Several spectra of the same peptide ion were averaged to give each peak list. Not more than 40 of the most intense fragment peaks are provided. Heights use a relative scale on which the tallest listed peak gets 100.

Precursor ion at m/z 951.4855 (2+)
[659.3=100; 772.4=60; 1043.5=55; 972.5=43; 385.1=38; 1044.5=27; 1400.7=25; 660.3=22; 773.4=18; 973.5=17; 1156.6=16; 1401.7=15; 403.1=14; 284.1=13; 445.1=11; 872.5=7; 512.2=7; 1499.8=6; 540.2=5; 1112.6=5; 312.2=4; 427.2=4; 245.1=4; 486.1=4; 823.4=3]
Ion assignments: 284.1 (b3-H2O), 385.1 (b4-H2O), 403.1 (b4), 659.3 (y5), 660.3 (y5 M+1), 772.4 (y6), 773.4 (y6 M+1), 972.5 (y8), 973.5 (y8 M+1), 1043.5 (y9), 1044.5 (y9 M+1), 1112.6 (b11-H2O), 1156.6 (y10), 1400.7 (y12), 1401.7 (y12 M+1), 1499.8 (y13)
Peptide matches:
#1 DSVTVEDIATVIPNC[Carbamidomethyl]LR, probability 90%
Modifications: carbamidomethylation on C15
Intensity explained: 91%
Bond coverage: 7 of 16

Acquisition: Taxonomy: Zea mays. Fragmentation was carried out by HCD. MS2 resolution: low (0.5 m/z tolerance).